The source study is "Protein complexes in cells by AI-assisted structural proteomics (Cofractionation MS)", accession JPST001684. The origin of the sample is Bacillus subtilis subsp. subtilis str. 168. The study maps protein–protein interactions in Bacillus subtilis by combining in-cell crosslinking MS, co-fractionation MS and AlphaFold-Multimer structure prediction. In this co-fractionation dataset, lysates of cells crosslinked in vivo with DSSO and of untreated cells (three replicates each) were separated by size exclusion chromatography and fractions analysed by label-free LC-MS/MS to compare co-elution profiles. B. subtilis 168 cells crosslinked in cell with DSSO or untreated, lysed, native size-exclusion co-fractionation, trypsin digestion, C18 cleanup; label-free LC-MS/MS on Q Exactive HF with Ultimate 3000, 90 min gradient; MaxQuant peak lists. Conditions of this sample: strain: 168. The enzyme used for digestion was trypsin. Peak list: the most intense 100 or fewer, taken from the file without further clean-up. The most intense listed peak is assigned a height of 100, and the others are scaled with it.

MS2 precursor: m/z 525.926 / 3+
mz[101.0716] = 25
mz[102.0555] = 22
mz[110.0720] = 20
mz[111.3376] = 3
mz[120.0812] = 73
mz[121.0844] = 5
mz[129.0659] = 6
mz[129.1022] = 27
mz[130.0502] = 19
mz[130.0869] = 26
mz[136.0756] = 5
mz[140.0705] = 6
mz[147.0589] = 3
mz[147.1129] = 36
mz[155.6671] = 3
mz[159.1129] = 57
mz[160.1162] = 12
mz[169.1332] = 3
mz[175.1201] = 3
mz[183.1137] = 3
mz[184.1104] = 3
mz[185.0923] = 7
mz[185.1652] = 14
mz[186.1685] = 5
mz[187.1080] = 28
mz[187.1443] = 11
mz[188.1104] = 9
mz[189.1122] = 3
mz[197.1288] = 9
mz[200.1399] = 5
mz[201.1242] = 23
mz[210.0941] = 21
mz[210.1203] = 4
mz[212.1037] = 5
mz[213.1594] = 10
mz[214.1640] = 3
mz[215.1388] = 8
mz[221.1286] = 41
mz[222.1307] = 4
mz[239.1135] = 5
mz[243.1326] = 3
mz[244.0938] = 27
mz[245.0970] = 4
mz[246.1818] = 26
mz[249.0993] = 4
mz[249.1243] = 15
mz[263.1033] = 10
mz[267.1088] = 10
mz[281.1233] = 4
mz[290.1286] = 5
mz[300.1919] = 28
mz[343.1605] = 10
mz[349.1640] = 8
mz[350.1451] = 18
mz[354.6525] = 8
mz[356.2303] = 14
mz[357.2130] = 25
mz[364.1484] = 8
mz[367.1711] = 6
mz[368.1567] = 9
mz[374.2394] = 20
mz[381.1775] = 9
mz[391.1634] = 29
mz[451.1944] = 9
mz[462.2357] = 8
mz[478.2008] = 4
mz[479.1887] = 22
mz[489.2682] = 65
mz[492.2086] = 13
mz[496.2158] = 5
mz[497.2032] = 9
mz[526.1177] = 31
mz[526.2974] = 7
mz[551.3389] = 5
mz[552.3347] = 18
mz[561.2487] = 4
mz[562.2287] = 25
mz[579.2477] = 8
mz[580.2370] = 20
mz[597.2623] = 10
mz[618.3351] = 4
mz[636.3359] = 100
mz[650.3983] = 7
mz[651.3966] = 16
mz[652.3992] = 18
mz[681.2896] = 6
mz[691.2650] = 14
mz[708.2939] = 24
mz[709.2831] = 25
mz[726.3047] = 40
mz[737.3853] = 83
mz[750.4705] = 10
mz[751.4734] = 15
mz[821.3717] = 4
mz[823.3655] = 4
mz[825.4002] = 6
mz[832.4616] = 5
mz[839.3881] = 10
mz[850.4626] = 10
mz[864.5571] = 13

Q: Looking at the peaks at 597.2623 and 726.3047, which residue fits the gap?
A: The separation is 129.0424, consistent with glutamate (E) at residue mass 129.0426.

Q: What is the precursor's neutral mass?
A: 1574.756 Da, from (m/z − 1.00728) × 3.

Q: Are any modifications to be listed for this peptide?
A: No modifications to list.

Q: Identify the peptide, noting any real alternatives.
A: QTHETELTFDQVK (firm, 99%)

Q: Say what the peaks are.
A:
636.3359 → y5
737.3853 → y6
120.0812 → F immonium
489.2682 → y4
221.1286 → int TF-CO
726.3047 → b6
147.1129 → y1
391.1634 → int FDQ
129.1022 → y1-H2O
244.0938 → int DQ
246.1818 → y2
130.0869 → y1-NH3
101.0716 → a1
357.2130 → y3-NH3
709.2831 → b6-NH3
708.2939 → b6-H2O
102.0555 → E immonium
479.1887 → b4-NH3
110.0720 → H immonium
580.2370 → b5-NH3
374.2394 → y3
350.1451 → b3-NH3
249.1243 → int TF
356.2303 → y3-H2O
492.2086 → int TFDQ
187.1443 → int LT-CO
267.1088 → int HE
850.4626 → y7
597.2623 → b5
839.3881 → b7
343.1605 → int DQV
263.1033 → int FD
368.1567 → int THE
197.1288 → int LT-H2O
354.6525 → b6-H2O++
349.1640 → b3-H2O
215.1388 → int LT
364.1484 → int TFD
579.2477 → b5-H2O
367.1711 → b3
239.1135 → int TH
496.2158 → b4
290.1286 → b5-H2O++
121.0844 → F immonium 13C
212.1037 → b2-H2O
832.4616 → y7-H2O
478.2008 → b4-H2O
249.0993 → int HE-H2O
222.1307 → int TF-CO 13C
821.3717 → b7-H2O
245.0970 → int DQ 13C
243.1326 → int EL

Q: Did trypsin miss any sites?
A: It has none.